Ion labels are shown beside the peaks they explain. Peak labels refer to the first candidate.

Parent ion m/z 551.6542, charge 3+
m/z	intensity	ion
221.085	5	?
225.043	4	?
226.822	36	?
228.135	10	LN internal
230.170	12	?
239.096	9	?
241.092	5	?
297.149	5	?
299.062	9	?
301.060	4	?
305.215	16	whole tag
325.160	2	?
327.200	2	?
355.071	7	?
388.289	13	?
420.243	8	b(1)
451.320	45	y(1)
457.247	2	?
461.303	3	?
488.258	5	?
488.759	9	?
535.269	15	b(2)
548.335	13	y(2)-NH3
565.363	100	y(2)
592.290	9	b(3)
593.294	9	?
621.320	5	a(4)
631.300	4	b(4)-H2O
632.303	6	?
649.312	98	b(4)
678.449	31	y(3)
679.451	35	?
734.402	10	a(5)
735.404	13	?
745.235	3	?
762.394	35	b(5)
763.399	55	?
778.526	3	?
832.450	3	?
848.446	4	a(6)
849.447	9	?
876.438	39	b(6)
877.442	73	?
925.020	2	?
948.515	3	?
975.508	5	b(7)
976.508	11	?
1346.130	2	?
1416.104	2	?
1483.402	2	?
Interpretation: [TMTpro]-DDGGLNVINK[TMTpro]
Est. probability: 80%
Competing matches: [TMTpro]-DDGGLNVLNK[TMTpro] (confidence 20%)
Neutral mass: 1651.941 Da

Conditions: The proteins underwent trypsin digestion. Mass spectrometer: Orbitrap Fusion Lumos.